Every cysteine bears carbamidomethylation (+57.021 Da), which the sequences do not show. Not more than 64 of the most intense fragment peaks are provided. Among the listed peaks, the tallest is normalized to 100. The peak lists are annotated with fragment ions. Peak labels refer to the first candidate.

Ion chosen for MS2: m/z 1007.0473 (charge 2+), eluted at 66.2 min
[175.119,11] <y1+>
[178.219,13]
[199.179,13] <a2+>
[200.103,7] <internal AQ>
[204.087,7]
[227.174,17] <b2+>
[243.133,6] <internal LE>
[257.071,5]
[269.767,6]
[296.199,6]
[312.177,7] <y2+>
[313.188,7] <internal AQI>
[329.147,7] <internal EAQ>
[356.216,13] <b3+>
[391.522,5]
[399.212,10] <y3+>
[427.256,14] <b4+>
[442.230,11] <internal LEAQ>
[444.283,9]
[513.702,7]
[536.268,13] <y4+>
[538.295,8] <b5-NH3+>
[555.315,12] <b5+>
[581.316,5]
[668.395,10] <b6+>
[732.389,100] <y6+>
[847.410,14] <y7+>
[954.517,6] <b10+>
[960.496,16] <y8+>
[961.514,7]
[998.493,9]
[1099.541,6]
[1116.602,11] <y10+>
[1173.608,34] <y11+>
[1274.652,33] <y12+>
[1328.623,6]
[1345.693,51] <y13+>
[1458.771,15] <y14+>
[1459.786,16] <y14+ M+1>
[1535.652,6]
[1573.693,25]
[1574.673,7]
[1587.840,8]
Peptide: LLEAQIATGGVIDPVHSHR
Confidence in the match: secure, 99%
Lower-ranked matches: none found
Chemical formula: C88H145N27O27 | Monoisotopic mass: 2012.0803 Da | Explained intensity: 77% | Backbone bonds with an ion: 16 of 18 | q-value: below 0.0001 | Order taken from the database: P14-V15

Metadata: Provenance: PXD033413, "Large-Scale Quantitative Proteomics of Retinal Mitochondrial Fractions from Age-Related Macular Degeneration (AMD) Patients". The sample derives from Homo sapiens. Protease used: trypsin. The peptides were measured on Orbitrap Fusion Lumos.